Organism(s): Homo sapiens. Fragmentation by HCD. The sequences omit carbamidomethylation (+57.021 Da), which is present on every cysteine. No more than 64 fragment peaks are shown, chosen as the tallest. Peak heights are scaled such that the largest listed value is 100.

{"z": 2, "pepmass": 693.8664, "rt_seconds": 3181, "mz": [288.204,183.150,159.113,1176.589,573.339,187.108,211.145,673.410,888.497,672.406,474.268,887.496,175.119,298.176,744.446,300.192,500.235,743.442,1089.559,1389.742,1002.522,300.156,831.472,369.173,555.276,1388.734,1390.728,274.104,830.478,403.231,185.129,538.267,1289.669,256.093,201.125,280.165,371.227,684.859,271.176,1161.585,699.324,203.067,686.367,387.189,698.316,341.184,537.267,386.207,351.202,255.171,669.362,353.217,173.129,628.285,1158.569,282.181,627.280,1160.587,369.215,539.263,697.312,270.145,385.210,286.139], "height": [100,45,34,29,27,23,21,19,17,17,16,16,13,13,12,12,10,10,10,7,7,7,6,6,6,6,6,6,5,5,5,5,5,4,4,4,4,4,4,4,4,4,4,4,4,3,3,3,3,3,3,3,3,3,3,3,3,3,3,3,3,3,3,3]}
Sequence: PLSSDGSAVVADLR, confident
Formula: C58H99N17O22
Theoretical neutral mass: 1385.7151 Da
Error: +2.3 ppm
Species: Homo sapiens
Fragment assignments: 173.129 (int. LS-CO), 175.119 (y1+), 183.150 (a2+), 201.125 (int. LS), 203.067 (int. SD), 211.145 (b2+), 271.176 (y2-NH3+), 280.165 (b3-H2O+), 286.139 (int. VAD), 288.204 (y2+), 298.176 (b3+), 300.156 (int. ADL), 385.210 (b4+), 386.207 (y3-NH3+), 403.231 (y3+), 474.268 (y4+), 500.235 (b5+), 573.339 (y5+), 672.406 (y6+), 684.859 (precursor-H2O++), 697.312 (b8-H2O+), 743.442 (y7+), 830.478 (y8+), 887.496 (y9+), 888.497 (y9+ M+1), 1002.522 (y10+), 1089.559 (y11+), 1158.569 (y12-H2O+), 1176.589 (y12+), 1289.669 (y13+)